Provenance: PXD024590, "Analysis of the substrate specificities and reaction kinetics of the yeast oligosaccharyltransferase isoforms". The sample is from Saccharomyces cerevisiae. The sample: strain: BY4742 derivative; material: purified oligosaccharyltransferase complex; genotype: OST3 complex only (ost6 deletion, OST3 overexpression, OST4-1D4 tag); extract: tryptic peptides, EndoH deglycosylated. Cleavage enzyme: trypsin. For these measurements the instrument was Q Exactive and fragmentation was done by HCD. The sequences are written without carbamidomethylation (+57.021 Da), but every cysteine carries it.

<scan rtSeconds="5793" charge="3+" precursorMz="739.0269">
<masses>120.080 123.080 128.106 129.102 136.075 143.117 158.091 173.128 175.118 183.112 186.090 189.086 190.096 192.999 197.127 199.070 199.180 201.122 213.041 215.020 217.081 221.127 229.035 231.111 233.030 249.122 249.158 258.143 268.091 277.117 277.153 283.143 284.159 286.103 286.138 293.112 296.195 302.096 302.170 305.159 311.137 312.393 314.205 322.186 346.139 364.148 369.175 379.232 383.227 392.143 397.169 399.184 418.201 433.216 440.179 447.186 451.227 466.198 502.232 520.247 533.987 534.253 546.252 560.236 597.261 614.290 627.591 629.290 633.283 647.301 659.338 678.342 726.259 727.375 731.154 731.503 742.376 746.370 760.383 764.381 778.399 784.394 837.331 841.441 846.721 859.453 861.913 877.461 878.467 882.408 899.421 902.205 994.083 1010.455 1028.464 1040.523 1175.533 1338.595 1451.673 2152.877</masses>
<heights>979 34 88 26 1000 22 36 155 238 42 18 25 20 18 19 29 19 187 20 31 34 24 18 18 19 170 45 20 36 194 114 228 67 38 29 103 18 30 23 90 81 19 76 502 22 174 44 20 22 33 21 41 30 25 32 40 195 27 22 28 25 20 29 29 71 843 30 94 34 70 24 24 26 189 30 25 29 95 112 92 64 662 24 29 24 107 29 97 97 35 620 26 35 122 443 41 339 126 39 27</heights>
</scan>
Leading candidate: VTFDTSLLYFEN(+0.98)GIYEFR 99%
Calculated monoisotopic mass: 2214.0521 Da
Explained intensity: 85%
Cleavages seen: 12 of 17
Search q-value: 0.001
From protein: Phosphatidylethanolamine N-methyltransferase (CHO2, P05374)
Location: 747-764
Precursor neutral mass: 2214.059 Da
Stretches of unproven order: V1-T2, F3-L7
Assignments:
imm. F 120.080
imm. Y 136.075
y1-NH3 158.091
a2 173.128
y1 175.118
b2-H2O 183.112
int. TS 189.086
int. DT-H2O 199.070
b2 201.122
int. DT 217.081
int. TF-CO 221.127
int. TF-H2O 231.111
int. TF 249.122
int. LY-CO 249.158
int. FE 277.117
int. LY 277.153
int. YF-CO 283.143
int. TSL-H2O 284.159
int. N(+0.98)GI 286.138
int. YE 293.112
int. SLL-H2O 296.195
int. EN(+0.98)G 302.096
int. TSL 302.170
y2-NH3 305.159
int. YF 311.137
int. SLL 314.205
y2 322.186
int. TFD-H2O 346.139
int. TFD 364.148
int. FEN(+0.98) 392.143
y3-H2O 433.216
int. YFE 440.179
y3 451.227
b5-H2O 546.252
y4-NH3 597.261
y4 614.290
b6-H2O 633.283
y5 727.375
b7-H2O 746.370
b7 764.381
y6 784.394
b8-H2O 859.453
b8 877.461
b8 M+1 878.467
y7 899.421
y8-H2O 1010.455
y8 1028.464
b9 1040.523
y9 1175.533
y10 1338.595
y11 1451.673